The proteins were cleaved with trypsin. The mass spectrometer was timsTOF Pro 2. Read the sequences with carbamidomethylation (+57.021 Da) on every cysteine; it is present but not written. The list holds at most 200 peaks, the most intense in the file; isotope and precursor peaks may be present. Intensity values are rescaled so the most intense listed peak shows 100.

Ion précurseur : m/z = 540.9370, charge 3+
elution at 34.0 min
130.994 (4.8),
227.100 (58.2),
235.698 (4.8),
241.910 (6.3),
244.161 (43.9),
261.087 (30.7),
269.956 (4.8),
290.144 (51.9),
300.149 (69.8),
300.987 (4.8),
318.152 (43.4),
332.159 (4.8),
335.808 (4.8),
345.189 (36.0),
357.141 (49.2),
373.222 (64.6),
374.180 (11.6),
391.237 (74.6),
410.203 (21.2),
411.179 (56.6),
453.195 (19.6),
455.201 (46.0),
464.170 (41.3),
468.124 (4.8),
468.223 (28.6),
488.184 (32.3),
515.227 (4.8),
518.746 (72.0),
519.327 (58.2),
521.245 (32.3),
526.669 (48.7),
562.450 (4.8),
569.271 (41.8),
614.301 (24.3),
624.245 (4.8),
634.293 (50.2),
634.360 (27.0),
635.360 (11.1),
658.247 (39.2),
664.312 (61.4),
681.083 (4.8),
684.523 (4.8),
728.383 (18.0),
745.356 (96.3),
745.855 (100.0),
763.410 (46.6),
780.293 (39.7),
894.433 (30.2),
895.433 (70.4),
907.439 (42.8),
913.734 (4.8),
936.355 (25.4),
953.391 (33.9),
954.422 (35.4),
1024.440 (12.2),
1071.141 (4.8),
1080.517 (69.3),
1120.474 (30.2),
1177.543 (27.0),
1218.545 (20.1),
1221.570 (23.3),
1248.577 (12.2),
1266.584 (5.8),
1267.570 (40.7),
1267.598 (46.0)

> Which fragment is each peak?
y3+ = 391.237, y4+ = 519.327, y5+ = 634.360, y6+ = 763.410, y7+ = 894.433, y8+ = 1080.517, y10+ = 1266.584, y3-H2O+ = 373.222, y9-H2O+ = 1177.543, y10-H2O+ = 1248.577, y12-H2O++ = 745.356, y12-NH3++ = 745.855, y5+ isotope = 635.360

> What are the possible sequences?
IQLADWMEDKFPK [very high, 99%]

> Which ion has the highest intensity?
m/z 745.855 is identified as y12-NH3++, representing the last 12 residues (QLADWMEDKFPK), charge 2+ after loss of ammonia.

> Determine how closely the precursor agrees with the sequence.
Using the theoretical m/z of 540.9412, one obtains an error of -7.8 ppm.

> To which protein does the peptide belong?
Myeloid cell nuclear differentiation antigen-like protein (Mndal, D0QMC3), residues 45 to 57 (other genes whose proteins hold it: 3).